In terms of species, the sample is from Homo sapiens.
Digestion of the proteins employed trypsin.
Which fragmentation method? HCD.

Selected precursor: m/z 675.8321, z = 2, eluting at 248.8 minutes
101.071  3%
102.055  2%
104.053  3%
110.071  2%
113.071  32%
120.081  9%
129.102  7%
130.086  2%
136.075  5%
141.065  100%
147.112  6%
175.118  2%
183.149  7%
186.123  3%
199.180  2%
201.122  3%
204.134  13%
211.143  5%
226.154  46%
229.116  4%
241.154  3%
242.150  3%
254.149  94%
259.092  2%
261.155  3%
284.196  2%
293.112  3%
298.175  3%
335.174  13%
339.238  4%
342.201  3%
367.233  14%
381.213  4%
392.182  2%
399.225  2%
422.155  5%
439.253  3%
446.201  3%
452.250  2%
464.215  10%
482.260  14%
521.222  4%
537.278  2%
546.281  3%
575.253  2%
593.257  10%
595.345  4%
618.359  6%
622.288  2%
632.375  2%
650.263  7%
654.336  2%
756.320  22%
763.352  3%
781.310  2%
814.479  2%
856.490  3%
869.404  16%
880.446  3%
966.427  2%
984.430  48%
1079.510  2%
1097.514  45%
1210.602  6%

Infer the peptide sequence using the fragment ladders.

The neutral mass calculated from the precursor m/z 675.8321 and charge 2+ is 1349.650 Da.

y series read C-terminus first; origin at water plus a proton (19.018):
y1 147.112: +128.094 = K
y2 204.134: +57.022 = G
y3 335.174: +131.040 = M
y4 464.215: +129.041 = E
y5 593.257: +129.042 = E
y6 756.320: +163.063 = Y
y7 869.404: +113.084 = L/I
y8 984.430: +115.026 = D
y9 1097.514: +113.084 = L/I
y10 1210.602: +113.088 = L/I
Last y ion to MH+: 140.05 = P with the terminal +43.01

Stepping through the b ions from the N-terminus, beginning from a proton (1.007):
b1 141.065: +140.058 = P with the terminal +43.01
b2 254.149: +113.084 = L/I
b3 367.233: +113.084 = L/I
b4 482.260: +115.027 = D
b5 595.345: +113.085 = L/I

The match is the peptide (carb)-PIIDLYEEMGK. Its calculated mass is 1349.654 Da. The steps do not tell L from I, so the letters chosen there are not shown by the ladders.

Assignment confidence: 99%
Peak annotations: imm(E) 102.055 | imm(M) 104.053 | a(1) 113.071 | y(1)-H2O 129.102 | y(1)-NH3 130.086 | imm(Y) 136.075 | b(1) 141.065 | y(1) 147.112 | y(2)-H2O 186.123 | int ID-CO 201.122 | y(2) 204.134 | a(2) 226.154 | int ID 229.116 | b(2) 254.149 | int EE 259.092 | int YE 293.112 | y(3) 335.174 | a(3) 339.238 | int IID 342.201 | b(3) 367.233 | int DLY 392.182 | int YEE 422.155 | y(4)-H2O 446.201 | y(4) 464.215 | b(4) 482.260 | int DLYE 521.222 | y(5)-H2O 575.253 | y(5) 593.257 | b(5) 595.345 | y(6) 756.320 | y(7) 869.404 | y(8)-H2O 966.427 | y(8) 984.430 | y(9)-H2O 1079.510 | y(9) 1097.514 | y(10) 1210.602